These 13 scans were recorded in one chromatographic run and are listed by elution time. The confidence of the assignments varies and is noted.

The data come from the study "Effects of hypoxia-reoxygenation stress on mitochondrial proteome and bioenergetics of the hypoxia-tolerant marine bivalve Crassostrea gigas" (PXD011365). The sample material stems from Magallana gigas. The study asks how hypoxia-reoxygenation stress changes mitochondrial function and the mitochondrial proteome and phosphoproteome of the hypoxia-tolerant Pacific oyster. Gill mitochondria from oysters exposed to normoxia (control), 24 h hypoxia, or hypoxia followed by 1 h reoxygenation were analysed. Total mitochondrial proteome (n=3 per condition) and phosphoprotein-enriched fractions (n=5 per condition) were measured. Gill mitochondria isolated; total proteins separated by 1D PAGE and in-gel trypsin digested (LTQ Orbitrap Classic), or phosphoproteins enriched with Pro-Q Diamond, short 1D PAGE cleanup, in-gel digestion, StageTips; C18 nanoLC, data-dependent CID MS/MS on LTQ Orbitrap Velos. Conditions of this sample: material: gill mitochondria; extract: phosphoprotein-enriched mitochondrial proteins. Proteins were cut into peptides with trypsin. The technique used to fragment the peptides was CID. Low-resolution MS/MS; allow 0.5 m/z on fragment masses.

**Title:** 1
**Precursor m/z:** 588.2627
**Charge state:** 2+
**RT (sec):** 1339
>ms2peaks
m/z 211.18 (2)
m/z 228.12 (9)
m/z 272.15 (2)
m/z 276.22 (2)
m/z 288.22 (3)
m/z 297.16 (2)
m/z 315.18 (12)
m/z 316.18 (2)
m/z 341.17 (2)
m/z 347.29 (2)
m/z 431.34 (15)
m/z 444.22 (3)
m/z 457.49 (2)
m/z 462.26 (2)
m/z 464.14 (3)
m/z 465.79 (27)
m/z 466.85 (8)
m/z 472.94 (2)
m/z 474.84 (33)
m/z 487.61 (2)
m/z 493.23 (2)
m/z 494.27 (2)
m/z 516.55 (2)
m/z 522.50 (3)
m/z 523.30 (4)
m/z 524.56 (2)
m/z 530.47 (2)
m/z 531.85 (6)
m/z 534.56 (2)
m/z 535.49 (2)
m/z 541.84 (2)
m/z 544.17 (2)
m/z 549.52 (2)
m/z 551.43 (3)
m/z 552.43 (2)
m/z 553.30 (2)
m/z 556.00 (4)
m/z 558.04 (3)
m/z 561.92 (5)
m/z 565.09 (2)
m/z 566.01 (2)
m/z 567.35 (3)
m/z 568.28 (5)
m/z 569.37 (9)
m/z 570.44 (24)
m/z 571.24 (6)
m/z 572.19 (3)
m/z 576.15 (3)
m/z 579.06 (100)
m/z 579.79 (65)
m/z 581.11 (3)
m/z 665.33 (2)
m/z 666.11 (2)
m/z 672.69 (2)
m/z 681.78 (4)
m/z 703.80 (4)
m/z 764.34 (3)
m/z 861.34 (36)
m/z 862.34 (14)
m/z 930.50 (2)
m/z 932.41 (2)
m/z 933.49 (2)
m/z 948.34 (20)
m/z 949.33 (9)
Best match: INSPC(+71.04)PGC(+57.02)EK
Chance of being right: 75%
Identified fragments:
- 211.18: b2-NH3
- 228.12: b2
- 276.22: y2
- 315.18: b3
- 431.34: y7++
- 465.79: y8-H2O++
- 474.84: y8++
- 493.23: y4
- 531.85: y9++
- 568.28: b5-H2O
- 569.37: b5-NH3
- 579.06: precursor-H2O++
- 764.34: y6
- 861.34: y7
- 862.34: y7 M+1
- 948.34: y8
- 949.33: y8 M+1

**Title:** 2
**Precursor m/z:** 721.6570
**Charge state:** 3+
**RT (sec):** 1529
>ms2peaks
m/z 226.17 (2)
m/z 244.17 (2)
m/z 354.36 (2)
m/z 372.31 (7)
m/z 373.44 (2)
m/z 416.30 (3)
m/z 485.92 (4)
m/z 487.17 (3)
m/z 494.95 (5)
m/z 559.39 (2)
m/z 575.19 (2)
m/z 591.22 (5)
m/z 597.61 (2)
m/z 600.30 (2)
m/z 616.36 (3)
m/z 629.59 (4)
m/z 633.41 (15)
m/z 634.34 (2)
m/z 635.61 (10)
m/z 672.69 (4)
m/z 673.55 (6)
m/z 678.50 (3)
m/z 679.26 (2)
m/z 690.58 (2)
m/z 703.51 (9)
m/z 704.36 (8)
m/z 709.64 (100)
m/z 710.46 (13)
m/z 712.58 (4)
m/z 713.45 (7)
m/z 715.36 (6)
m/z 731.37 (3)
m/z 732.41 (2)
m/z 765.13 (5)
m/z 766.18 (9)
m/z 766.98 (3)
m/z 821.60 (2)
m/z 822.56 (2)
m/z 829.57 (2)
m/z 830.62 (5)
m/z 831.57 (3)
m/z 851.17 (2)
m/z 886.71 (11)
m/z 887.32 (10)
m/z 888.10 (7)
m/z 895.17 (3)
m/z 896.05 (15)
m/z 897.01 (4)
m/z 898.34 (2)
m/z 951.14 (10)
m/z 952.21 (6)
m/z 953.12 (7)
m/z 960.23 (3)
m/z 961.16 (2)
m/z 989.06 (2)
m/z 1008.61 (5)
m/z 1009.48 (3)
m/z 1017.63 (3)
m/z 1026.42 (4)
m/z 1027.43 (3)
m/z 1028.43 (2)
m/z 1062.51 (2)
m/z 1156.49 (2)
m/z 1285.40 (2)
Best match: EEDEEGKVEEEKDEDKPK isolated at M+1
Chance of being right: 99%
Identified fragments:
- 372.31: y3
- 373.44: y3 M+1
- 487.17: y4
- 494.95: y8++
- 616.36: y5
- 635.61: y16+++
- 673.55: y11++
- 731.37: y6
- 732.41: y6 M+1
- 766.18: y13++
- 830.62: y14++
- 886.71: b15-H2O++ or y15-NH3++
- 895.17: y15++
- 896.05: b15++
- 951.14: b16-H2O++
- 1156.49: b10-H2O

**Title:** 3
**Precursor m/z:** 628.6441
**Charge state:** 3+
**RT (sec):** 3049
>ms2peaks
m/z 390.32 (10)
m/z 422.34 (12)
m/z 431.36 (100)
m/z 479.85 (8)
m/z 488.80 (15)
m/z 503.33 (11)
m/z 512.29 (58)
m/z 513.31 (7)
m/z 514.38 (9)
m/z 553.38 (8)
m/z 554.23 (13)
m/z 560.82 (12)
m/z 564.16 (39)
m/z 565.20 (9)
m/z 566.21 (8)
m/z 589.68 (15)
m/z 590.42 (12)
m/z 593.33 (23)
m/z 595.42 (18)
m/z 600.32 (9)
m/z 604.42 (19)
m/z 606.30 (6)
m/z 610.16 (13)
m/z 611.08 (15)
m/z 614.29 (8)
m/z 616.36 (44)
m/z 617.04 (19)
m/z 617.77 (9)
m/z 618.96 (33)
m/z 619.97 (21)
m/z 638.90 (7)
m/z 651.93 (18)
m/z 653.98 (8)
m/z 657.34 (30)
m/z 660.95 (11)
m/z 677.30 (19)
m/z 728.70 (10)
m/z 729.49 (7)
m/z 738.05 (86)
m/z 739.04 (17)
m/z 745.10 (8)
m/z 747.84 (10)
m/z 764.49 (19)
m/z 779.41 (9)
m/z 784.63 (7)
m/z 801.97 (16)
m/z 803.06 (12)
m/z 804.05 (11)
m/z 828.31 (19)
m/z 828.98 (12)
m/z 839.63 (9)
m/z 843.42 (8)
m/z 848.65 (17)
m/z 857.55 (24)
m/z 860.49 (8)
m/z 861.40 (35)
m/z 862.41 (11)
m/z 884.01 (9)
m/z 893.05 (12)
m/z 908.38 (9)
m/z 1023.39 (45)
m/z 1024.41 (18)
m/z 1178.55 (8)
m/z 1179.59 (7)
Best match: VAQTHLEEDPSIC(+71.04)GSVK
Chance of being right: 75%
Identified fragments:
- 390.32: b7++ or y4
- 431.36: y8++
- 488.80: y9++
- 503.33: b9-H2O++
- 512.29: b9++
- 553.38: y10++
- 560.82: b10++
- 564.16: y5
- 565.20: y5 M+1
- 604.42: b11++
- 617.77: y11++
- 651.93: b12-H2O++
- 660.95: b12++
- 677.30: y6
- 747.84: b13++
- 764.49: y7
- 779.41: b7
- 843.42: y8-H2O
- 857.55: y15++
- 860.49: b16-H2O++
- 861.40: y8
- 862.41: y8 M+1
- 893.05: y16++
- 908.38: b8
- 1023.39: b9
- 1024.41: b9 M+1

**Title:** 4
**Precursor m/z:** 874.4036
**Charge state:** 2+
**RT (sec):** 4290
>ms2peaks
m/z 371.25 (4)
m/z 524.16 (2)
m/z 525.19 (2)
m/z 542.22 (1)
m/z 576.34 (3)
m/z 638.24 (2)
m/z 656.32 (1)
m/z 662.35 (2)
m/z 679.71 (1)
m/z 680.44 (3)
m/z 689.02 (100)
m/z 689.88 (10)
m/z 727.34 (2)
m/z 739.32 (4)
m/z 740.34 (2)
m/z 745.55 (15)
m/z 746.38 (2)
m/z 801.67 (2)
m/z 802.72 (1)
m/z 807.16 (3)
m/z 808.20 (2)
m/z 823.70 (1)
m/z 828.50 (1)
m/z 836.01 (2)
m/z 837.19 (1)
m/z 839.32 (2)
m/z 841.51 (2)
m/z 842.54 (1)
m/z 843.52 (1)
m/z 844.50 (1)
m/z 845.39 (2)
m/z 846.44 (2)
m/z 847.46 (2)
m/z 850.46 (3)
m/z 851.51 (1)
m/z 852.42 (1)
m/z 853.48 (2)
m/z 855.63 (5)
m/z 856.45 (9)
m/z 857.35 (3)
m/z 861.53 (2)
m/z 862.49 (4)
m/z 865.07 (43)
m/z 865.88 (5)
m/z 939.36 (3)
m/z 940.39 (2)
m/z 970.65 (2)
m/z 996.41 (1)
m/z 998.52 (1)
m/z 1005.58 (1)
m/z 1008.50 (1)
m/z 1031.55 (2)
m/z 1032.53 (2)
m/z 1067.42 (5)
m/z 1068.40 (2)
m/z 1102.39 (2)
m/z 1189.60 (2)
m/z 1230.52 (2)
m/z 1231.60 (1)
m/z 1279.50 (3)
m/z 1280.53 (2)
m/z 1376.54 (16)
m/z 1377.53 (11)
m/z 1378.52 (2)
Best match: QELPPDQAEYC(+57.02)IQR isolated at M+1
Chance of being right: 90%
Identified fragments:
- 371.25: b3
- 576.34: y4
- 689.02: y11++
- 739.32: y5
- 740.34: y5 M+1
- 745.55: y12++
- 850.46: y6-H2O
- 851.51: y6-H2O M+1
- 862.49: b8-NH3
- 865.07: precursor-H2O++
- 939.36: y7
- 940.39: y7 M+1
- 1067.42: y8
- 1068.40: y8 M+1
- 1279.50: y10
- 1280.53: y10 M+1
- 1376.54: y11
- 1377.53: y11 M+1

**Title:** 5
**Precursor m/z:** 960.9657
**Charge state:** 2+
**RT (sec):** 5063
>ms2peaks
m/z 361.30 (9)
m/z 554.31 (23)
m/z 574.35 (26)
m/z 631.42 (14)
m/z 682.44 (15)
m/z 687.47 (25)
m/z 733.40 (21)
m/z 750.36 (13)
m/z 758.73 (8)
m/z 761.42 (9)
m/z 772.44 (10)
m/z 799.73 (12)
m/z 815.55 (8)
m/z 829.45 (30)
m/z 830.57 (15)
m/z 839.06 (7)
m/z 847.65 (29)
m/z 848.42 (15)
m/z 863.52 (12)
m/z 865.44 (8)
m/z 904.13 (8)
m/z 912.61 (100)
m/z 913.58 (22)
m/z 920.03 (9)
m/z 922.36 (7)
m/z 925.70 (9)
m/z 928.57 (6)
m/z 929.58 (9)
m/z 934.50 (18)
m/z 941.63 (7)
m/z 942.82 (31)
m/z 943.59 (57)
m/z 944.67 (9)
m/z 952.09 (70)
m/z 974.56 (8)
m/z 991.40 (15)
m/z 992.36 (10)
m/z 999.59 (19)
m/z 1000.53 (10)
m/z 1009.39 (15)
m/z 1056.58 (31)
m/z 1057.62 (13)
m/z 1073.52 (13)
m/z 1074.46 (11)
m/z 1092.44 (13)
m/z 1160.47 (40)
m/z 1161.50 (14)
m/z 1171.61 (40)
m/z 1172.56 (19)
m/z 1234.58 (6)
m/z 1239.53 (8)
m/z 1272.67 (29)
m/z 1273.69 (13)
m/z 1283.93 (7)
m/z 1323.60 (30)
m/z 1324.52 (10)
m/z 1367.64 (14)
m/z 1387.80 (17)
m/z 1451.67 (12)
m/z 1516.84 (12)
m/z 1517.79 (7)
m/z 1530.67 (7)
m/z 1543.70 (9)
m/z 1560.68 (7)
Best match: QYIEDTN(+0.98)GSPGALNVSVR
Chance of being right: 99%
Identified fragments:
- 361.30: y3
- 574.35: y5
- 631.42: b5-H2O
- 687.47: y6
- 733.40: b6-NH3
- 750.36: b6
- 815.55: y8
- 865.44: b7
- 912.61: y9
- 913.58: y9 M+1
- 922.36: b8
- 952.09: precursor-H2O++
- 991.40: b9-H2O
- 999.59: y10
- 1000.53: y10 M+1
- 1009.39: b9
- 1056.58: y11
- 1057.62: y11 M+1
- 1171.61: y12
- 1172.56: y12 M+1
- 1234.58: b12
- 1272.67: y13
- 1273.69: y13 M+1
- 1387.80: y14
- 1516.84: y15
- 1517.79: y15 M+1
- 1543.70: b15-NH3
- 1560.68: b15

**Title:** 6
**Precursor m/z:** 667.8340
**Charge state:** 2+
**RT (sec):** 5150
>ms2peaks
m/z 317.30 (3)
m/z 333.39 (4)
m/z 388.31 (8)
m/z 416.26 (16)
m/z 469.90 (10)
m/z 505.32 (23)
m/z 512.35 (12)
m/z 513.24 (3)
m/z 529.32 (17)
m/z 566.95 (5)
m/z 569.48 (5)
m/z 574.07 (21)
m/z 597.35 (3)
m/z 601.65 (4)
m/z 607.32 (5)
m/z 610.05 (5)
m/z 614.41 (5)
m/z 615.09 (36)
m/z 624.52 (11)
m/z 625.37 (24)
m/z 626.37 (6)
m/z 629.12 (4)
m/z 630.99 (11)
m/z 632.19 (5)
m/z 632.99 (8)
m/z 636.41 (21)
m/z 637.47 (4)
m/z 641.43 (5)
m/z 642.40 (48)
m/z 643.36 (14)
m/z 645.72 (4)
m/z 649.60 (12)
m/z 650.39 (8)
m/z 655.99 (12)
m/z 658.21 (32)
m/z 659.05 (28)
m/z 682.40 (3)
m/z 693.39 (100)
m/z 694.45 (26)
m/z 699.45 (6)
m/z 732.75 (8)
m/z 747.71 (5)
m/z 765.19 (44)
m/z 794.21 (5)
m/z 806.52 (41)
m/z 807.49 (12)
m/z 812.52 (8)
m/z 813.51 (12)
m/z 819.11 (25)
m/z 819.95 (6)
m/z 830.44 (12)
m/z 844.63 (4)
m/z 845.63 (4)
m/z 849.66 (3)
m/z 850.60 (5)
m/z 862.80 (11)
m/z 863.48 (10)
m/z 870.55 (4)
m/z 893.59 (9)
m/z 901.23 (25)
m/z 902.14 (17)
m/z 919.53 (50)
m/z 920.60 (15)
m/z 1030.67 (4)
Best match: SDNVLLGMN(+0.98)GSVK
Chance of being right: 90%
Identified fragments:
- 317.30: b3
- 333.39: y3
- 388.31: a4
- 416.26: b4
- 505.32: y5
- 512.35: b5-NH3
- 513.24: b5-NH3 M+1
- 529.32: b5
- 566.95: y11++
- 614.41: a6
- 624.52: y12++ or b6-H2O
- 625.37: b6-NH3
- 626.37: b6-NH3 M+1
- 636.41: y6
- 637.47: y6 M+1
- 642.40: b6
- 643.36: b6 M+1
- 682.40: b7-NH3
- 693.39: y7
- 694.45: y7 M+1
- 699.45: b7
- 806.52: y8
- 807.49: y8 M+1
- 812.52: b8-H2O
- 813.51: b8-NH3
- 830.44: b8
- 919.53: y9
- 920.60: y9 M+1

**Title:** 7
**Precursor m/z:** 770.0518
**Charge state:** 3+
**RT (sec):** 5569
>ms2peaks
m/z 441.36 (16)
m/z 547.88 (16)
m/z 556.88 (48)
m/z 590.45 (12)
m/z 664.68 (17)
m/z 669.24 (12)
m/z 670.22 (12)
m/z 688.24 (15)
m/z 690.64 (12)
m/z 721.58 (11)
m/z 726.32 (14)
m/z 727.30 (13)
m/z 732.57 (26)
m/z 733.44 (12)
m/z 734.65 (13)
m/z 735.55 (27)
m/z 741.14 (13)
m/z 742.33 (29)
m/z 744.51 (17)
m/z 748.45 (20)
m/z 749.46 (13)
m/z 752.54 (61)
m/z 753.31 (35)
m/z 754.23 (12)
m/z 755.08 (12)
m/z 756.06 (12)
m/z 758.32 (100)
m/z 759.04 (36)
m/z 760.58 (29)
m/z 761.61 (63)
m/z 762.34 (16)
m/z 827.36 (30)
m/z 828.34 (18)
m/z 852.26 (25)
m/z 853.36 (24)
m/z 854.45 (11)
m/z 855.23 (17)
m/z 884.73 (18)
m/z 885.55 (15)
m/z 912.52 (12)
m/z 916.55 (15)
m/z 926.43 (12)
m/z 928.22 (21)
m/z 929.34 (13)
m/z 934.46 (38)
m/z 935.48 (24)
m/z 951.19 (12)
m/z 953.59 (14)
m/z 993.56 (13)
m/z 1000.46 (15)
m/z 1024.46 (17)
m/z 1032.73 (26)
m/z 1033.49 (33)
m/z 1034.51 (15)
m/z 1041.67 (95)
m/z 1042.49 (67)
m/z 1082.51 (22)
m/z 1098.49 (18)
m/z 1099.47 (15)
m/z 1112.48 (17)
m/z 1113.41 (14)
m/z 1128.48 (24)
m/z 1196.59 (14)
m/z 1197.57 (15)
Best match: IIDVVKN(+0.98)GIENPSTGYEMEAK
Chance of being right: 85%
Identified fragments:
- 441.36: b4
- 556.88: y10++
- 732.57: b14-H2O++ or y20+++
- 827.36: y7
- 828.34: y7 M+1
- 928.22: y8
- 929.34: y8 M+1
- 934.46: y17++
- 953.59: b9
- 1041.67: y19++
- 1082.51: b10
- 1112.48: y10
- 1113.41: y10 M+1
- 1196.59: b11

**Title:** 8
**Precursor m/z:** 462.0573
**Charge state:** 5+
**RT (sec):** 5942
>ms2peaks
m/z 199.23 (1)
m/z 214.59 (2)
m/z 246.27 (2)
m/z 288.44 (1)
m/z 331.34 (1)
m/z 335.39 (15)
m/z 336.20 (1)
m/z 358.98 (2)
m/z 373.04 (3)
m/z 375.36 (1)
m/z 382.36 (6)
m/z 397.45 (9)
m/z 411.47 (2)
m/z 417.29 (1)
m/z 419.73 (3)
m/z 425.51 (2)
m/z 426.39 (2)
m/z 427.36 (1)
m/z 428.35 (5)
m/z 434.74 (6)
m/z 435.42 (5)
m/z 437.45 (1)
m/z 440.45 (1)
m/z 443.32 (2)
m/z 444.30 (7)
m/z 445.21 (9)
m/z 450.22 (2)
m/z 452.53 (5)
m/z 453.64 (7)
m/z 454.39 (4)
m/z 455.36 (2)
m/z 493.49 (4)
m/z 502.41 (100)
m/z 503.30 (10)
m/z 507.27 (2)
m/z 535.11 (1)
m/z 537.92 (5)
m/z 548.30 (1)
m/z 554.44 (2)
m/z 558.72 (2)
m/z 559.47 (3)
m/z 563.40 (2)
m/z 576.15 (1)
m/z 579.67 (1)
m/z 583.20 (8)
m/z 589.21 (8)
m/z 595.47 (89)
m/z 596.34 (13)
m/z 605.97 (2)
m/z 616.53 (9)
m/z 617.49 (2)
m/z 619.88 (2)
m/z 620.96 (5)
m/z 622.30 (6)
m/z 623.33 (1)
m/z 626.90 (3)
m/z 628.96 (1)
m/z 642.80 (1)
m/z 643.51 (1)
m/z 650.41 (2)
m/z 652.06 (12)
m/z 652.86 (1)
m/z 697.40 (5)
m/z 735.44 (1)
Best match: IKLEGHDLPADLPDHLIPPSK isolated at M+1
Chance of being right: 80%
Identified fragments:
- 397.45: b7++ or b11+++
- 428.35: y4
- 502.41: b9++ or y9++
- 589.21: y16+++ or b16+++
- 595.47: b11++
- 616.53: y11++
- 652.06: y12++ or b12++

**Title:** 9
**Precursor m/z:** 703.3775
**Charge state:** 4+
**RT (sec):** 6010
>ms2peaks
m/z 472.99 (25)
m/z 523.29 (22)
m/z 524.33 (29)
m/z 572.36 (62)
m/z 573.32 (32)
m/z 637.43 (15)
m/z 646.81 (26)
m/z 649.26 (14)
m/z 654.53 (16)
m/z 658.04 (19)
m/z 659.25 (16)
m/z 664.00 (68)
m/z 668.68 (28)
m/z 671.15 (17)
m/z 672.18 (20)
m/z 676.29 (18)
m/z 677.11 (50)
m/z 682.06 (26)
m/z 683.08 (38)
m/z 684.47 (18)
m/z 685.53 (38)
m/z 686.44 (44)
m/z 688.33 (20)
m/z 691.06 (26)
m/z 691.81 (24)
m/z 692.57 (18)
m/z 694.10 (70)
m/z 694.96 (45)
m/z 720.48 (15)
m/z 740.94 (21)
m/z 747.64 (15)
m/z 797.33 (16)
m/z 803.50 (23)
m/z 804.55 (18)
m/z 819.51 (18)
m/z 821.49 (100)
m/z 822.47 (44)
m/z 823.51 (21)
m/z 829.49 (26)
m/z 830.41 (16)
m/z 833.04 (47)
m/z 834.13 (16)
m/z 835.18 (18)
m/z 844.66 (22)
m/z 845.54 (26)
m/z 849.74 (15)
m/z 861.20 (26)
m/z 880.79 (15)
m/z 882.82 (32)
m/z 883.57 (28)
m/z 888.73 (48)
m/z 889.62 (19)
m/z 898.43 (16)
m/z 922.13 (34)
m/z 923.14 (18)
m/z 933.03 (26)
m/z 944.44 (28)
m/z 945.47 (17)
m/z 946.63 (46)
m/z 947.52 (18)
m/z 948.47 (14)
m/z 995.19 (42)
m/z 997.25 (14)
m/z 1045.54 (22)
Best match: VPEVVPVTPPPVEEPVVSEEQPATGVK isolated at M+1
Chance of being right: 90%
Identified fragments:
- 524.33: b5
- 572.36: y6
- 671.15: y13++ or b13++
- 720.48: b7
- 803.50: b8-H2O
- 821.49: b8
- 822.47: b8 M+1
- 829.49: y8
- 830.41: y8 M+1
- 849.74: y16++
- 882.82: b17++
- 946.63: y18++
- 995.19: y19++
- 1045.54: y10

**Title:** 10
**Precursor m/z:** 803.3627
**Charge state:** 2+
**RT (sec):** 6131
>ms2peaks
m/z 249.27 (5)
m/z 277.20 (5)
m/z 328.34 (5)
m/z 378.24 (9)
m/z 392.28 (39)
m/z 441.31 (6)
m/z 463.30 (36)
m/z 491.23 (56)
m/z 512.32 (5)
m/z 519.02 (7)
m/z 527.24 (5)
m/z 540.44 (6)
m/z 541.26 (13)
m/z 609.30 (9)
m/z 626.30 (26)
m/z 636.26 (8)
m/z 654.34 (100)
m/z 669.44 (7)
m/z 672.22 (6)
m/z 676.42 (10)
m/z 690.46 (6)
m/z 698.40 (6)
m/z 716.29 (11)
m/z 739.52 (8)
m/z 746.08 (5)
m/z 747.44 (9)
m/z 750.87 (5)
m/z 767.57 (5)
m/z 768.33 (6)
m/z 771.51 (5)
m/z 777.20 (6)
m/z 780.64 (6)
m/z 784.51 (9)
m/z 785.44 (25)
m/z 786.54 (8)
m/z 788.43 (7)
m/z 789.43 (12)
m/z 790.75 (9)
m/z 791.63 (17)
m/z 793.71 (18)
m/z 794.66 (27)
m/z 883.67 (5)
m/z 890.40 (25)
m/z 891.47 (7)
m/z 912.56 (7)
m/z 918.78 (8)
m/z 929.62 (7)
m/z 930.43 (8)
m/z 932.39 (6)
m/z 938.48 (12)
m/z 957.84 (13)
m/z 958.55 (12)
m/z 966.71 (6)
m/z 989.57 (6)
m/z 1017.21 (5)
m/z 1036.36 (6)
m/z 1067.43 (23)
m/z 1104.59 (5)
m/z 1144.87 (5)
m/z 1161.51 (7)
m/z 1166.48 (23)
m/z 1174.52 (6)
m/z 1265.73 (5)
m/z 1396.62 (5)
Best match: ADEEGDVTLEDDIGK
Chance of being right: 90%
Identified fragments:
- 676.42: y6
- 698.40: b7-H2O
- 716.29: b7
- 771.51: y7-H2O
- 789.43: y7
- 794.66: precursor-H2O++
- 890.40: y8
- 891.47: y8 M+1
- 912.56: b9-H2O
- 930.43: b9
- 989.57: y9
- 1104.59: y10
- 1161.51: y11
- 1174.52: b11

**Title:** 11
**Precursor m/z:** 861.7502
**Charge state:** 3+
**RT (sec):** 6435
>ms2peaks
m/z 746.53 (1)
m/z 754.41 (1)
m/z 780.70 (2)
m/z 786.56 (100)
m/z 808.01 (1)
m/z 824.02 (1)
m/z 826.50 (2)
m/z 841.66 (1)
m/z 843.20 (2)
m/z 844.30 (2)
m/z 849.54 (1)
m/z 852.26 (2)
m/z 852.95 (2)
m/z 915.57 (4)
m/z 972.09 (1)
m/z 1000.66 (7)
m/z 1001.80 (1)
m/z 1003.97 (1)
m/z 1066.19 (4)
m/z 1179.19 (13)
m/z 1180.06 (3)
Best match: LLPEMGLSQDEIELHGC(+57.02)AIQC(+71.04)R
Chance of being right: 30%
Identified fragments:
- 786.56: y20+++
- 915.57: y15++
- 1000.66: y17++
- 1066.19: y18++
- 1179.19: y20++

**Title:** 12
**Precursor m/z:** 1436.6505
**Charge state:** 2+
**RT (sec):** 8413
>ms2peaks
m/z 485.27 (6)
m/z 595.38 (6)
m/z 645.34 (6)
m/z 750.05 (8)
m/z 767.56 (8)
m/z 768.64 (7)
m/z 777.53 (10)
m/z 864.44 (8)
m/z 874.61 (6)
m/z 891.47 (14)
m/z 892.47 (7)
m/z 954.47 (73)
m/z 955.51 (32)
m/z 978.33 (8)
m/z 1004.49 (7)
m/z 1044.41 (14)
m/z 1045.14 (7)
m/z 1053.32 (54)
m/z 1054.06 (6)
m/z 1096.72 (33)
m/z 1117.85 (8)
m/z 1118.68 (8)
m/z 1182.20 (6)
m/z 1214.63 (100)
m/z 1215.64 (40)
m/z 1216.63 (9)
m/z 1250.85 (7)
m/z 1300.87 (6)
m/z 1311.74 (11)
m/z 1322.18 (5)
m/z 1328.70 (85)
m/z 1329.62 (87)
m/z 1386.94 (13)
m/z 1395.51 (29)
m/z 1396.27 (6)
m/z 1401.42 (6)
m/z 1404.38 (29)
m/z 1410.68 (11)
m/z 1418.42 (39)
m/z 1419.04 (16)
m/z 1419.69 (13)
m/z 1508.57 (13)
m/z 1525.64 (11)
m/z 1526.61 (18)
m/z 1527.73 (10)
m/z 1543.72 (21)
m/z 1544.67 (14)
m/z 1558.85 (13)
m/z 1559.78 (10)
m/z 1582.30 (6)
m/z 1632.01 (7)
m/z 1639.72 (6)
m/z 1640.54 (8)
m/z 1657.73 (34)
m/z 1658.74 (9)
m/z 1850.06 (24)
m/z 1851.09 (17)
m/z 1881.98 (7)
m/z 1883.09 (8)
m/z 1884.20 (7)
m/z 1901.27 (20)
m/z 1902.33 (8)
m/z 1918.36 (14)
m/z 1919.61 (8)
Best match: QTTDSFSPGTGSM(+15.99)MVNPYPDFFTSLK isolated at M+1
Chance of being right: 85%
Identified fragments:
- 595.38: y5
- 767.56: b7
- 864.44: b8
- 954.47: y8
- 955.51: y8 M+1
- 1004.49: b10-H2O
- 1053.32: y19++
- 1096.72: y20++
- 1214.63: y10
- 1215.64: y10 M+1
- 1311.74: y11-NH3
- 1328.70: y11
- 1329.62: y11 M+1
- 1410.68: y12-NH3
- 1525.64: b15-H2O
- 1526.61: b15-NH3
- 1527.73: b15-NH3 M+1
- 1543.72: b15
- 1544.67: b15 M+1
- 1558.85: y13
- 1559.78: y13 M+1
- 1639.72: b16-H2O
- 1657.73: b16
- 1658.74: b16 M+1
- 1850.06: y16
- 1851.09: y16 M+1

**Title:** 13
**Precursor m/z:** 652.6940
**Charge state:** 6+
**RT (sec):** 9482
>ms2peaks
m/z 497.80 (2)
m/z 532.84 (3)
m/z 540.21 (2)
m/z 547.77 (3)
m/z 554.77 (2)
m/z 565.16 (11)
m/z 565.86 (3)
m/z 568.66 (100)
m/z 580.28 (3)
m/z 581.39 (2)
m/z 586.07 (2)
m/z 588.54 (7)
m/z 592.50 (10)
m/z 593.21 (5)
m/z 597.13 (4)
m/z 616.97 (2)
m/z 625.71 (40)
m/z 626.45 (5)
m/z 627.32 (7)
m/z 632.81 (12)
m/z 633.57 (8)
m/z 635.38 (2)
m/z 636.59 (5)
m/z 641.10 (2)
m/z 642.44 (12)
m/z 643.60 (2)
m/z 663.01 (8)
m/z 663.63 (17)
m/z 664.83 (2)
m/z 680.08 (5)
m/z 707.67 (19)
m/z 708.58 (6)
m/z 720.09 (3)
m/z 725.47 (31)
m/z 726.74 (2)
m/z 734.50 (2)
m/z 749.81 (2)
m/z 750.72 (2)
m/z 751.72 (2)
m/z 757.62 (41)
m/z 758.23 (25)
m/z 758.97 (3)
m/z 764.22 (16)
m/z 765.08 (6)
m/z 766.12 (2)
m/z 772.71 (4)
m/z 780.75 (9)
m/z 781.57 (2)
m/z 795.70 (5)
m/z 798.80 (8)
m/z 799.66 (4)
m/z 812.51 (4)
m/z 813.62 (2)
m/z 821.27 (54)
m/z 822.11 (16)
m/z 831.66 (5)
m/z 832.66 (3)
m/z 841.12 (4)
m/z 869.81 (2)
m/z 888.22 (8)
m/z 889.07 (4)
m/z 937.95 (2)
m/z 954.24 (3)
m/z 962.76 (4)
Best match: LLLKPAKEEEVYLNPWIVIYHDVVSDKEIDTIK isolated at M+1
Chance of being right: 75%
Identified fragments:
- 565.16: b5
- 625.71: b11++
- 707.67: b12++
- 757.62: y19+++
- 764.22: b7 or b13++
- 821.27: b14++